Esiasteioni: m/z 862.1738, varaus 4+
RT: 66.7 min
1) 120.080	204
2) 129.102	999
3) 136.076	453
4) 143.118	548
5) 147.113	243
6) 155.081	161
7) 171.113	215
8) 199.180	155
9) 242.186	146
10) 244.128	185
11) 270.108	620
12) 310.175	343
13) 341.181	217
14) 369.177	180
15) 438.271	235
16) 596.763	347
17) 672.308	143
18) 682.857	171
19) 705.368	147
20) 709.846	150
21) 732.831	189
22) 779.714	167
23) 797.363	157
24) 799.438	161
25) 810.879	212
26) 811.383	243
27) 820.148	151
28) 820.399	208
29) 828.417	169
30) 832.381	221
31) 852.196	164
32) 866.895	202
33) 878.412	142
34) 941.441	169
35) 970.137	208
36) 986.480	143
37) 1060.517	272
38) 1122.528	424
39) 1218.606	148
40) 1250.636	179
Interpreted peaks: immonium F 120.080 | y1-H2O 129.102 | immonium Y 136.076 | a2 143.118 | y1 147.113 | b2 171.113 | internal PGD 270.108 | y2 310.175 | internal PGDV 369.177 | y3 438.271 | y6 799.438 | y12++ 828.417 | y7-H2O 941.441 | y8 1122.528 | y9 1250.636
Top candidate: GLPGDVTNQEVHDLLSDYELKYC[Carbamidomethyl]FVDKYK [probable]
Chemical formula: C155H233N37O50S
Theoretical neutral mass: 3444.6548 Da
Explained intensity: 53%
Cleavages seen: 8 of 28
Protein: Ribonucleoprotein PTB-binding 1 (RAVER1, Q8IY67)
Location: 65-93
Precursor neutral mass: 3444.666 Da
Order not fixed by the main ion series: G1-L2, P3-D17, Y18-L20, Y22-C23, F24-D26

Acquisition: Sample origin: Homo sapiens. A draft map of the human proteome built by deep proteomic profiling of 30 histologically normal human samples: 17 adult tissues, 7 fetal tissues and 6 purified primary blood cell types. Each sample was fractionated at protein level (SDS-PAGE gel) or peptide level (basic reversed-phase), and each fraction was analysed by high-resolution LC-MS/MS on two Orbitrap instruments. Enzyme: trypsin. Tandem mass spectra were obtained by HCD.